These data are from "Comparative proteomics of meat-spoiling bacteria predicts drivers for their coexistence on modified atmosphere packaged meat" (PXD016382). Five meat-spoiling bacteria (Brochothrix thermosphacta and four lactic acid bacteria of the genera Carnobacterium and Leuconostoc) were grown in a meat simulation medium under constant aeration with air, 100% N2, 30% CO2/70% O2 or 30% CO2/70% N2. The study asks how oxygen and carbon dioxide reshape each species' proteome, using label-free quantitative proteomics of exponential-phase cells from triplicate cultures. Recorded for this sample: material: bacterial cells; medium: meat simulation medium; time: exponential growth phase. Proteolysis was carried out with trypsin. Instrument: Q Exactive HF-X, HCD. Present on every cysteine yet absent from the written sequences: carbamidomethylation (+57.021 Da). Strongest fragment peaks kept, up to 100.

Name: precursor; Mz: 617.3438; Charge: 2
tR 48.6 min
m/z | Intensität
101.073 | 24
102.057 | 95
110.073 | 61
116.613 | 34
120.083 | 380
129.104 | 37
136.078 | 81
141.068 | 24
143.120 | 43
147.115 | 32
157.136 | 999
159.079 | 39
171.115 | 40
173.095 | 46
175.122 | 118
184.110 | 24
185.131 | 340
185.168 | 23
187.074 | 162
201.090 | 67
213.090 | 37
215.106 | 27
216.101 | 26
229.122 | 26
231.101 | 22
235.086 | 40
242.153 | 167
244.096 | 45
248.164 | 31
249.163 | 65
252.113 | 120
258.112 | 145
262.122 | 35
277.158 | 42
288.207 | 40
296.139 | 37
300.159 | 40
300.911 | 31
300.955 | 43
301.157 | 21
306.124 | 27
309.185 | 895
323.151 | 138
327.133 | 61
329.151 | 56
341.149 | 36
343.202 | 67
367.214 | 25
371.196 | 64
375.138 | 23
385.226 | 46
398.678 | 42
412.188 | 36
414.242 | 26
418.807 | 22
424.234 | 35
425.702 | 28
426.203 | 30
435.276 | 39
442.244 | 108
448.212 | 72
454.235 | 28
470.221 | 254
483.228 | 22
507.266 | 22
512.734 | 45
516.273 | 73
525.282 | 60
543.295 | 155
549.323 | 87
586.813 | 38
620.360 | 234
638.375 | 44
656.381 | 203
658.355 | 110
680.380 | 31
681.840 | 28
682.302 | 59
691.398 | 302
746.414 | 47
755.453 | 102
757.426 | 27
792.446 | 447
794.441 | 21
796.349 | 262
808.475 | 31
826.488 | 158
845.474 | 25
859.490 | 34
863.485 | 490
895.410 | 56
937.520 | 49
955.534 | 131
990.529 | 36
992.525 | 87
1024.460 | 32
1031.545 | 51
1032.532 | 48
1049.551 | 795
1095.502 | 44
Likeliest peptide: AIGEATAANFLR
Estimated confidence: 99%
Could also be: none
Mods: none; Molecular formula: C54H88N16O17; Calculated mass: 1232.6513 Da; Share of listed intensity explained: 54%; Protein: Orotidine 5'-phosphate decarboxylase (pyrF, A0A2X0SGG8); Position in protein: 165-176; Taxon: Brochothrix thermosphacta; Observed mass: 1232.673 Da; Residues whose order the peaks leave open: A1-I2
Explained peaks:
* 157.136 = a2
* 1049.551 = y10
* 863.485 = y8
* 792.446 = y7
* 120.083 = F immonium
* 185.131 = b2
* 691.398 = y6
* 620.360 = y5
* 242.153 = b3
* 187.074 = internal-GE
* 258.112 = internal-GEA
* 175.122 = y1
* 102.057 = E immonium
* 992.525 = y9
* 549.323 = y4
* 516.273 = y10-H2O++
* 201.090 = internal-EA
* 343.202 = a4
* 371.196 = b4
* 525.282 = y10++
* 1031.545 = y10-H2O
* 1032.532 = y10-NH3
* 173.095 = internal-AT
* 143.120 = internal-IG-CO
* 171.115 = internal-IG
* 300.159 = internal-IGE
* 288.207 = y2
* 435.276 = y3
* 159.079 = internal-GE-CO
* 262.122 = internal-NF
* 845.474 = y8-H2O
Probably co-isolated: NHAFPDNVEAVLTGHTK/3 at m/z 617.32, with y1 147.115, y2 248.164, b2 252.113, b3 323.151, y3 385.226, y4 442.244, b4 470.221, y5 543.295, y6 656.381, b6 682.302, y7 755.453, b7 796.349, y8 826.488, y9 955.534, b9 1024.460, b10 1095.502